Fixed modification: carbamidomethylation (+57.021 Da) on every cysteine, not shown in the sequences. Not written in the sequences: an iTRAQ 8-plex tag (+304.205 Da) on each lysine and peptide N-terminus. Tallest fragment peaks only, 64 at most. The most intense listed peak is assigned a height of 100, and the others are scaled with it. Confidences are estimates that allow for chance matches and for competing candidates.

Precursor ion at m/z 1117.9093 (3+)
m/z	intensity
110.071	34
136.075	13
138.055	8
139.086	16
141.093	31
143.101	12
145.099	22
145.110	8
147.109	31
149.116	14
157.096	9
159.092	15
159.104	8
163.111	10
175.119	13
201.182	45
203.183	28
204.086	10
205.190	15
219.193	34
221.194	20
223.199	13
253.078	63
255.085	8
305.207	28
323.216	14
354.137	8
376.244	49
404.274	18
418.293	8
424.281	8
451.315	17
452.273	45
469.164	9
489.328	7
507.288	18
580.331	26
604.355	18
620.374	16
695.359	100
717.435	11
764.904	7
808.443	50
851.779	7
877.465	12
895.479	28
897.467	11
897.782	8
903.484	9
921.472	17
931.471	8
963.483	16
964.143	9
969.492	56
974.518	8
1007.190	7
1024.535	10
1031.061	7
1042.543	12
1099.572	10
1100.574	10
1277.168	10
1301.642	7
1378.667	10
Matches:
  AMLWDLNDDKHLYTLDHTDIINS (0.55)
Peak assignments: [(376.244, "b1"), (110.071, "immonium H"), (507.288, "b2"), (921.472, "b5"), (620.374, "b3"), (159.092, "immonium W"), (136.075, "immonium Y"), (897.467, "b10-NH3^2"), (1378.667, "b9"), (1277.168, "b16^2"), (903.484, "b5-H2O"), (974.518, "b11^2"), (1031.061, "b12^2")]

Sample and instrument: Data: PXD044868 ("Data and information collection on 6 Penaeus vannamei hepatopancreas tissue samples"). Organism(s): Penaeus vannamei. Sample conditions: material: hepatopancreas; treatment: white spot syndrome virus infection; time: 12 h post infection. The digest was prepared with trypsin. Spectra were acquired on Q Exactive HF.